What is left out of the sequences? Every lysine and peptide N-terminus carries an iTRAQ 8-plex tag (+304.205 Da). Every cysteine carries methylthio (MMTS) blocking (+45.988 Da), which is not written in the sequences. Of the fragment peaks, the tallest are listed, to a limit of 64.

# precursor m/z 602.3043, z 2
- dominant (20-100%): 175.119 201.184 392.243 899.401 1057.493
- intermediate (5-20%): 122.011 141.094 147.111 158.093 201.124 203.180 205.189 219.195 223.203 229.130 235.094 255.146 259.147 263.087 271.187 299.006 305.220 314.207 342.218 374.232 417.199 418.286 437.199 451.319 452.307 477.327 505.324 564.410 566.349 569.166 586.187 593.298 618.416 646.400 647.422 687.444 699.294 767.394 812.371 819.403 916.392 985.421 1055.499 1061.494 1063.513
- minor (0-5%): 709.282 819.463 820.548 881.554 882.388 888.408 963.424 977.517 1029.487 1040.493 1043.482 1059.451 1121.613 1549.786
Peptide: SILCCLR
Match probability: 99%
Formula: C42[13C]7H90N13[15N]O12S4
Calculated monoisotopic mass: 1202.5951 Da
Precursor error: -0.8 ppm
Bonds covered: 6 of 6
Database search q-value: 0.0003
Source protein: Prostaglandin E synthase 3 (PTGES3, Q15185)
Protein's organism: Homo sapiens
Stretches of unproven order: none
Marked peaks: y1-NH3+ = 158.09 | y1+ = 175.12 | b1+ = 392.24 | y3+ = 437.20 | a2+ = 477.33 | b2+ = 505.32 | y4-NH3+ = 569.17 | y4+ = 586.19 | parent-H2O++ = 593.30 | b3+ = 618.42 | y5+ = 699.29 | b4+ = 767.39 | y6+ = 812.37 | a5+ = 888.41 | b5+ = 916.39 | b6+ = 1029.49

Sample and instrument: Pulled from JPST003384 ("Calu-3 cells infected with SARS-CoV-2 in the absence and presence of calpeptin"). Sample organism: Homo sapiens. Sample details: strain: Calu-3; material: cells. Peptides were produced with trypsin as the protease. Source instrument: TripleTOF 5600.